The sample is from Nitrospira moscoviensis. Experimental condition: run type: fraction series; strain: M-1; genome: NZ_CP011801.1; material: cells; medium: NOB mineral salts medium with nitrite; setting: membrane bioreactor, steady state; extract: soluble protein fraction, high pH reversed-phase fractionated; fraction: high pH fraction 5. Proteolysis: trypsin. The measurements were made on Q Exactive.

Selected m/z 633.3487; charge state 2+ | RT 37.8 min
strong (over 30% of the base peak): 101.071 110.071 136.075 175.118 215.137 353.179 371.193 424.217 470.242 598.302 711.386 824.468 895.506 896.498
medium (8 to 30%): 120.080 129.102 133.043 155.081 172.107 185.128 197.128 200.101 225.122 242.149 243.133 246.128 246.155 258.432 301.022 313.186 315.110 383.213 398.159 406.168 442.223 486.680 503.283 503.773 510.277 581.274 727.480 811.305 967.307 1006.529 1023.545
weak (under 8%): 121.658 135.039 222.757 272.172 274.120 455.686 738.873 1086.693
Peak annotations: 101.071 (Imm-Q), 110.071 (Imm-H), 172.107 (int. QA-CO), 175.118 (y1), 185.128 (int. AL), 200.101 (int. QA), 215.137 (a2), 225.122 (b2-H2O), 242.149 (int. LQ), 243.133 (b2), 246.155 (y2), 313.186 (int. LQA), 353.179 (b3-H2O), 371.193 (b3), 383.213 (y3), 424.217 (b4-H2O), 442.223 (b4), 470.242 (y4), 503.283 (y9-H2O^2+), 503.773 (y9-NH3^2+), 581.274 (y5-NH3), 598.302 (y5), 711.386 (y6), 824.468 (y7), 895.506 (y8), 1006.529 (y9-NH3)
First choice: ELQALLQSHAR (0.99)
Modified residues: none
Formula: C54H92N18O17
Calculated monoisotopic mass: 1264.6888 Da
Precursor error: -4.7 ppm
Share of listed intensity explained: 70%
Source protein: Pentapeptide repeat protein (NITMOv2_3836, A0A0K2GGY8)
Residues: 47-57
Organism: Nitrospira moscoviensis
Measured neutral mass: 1264.683 Da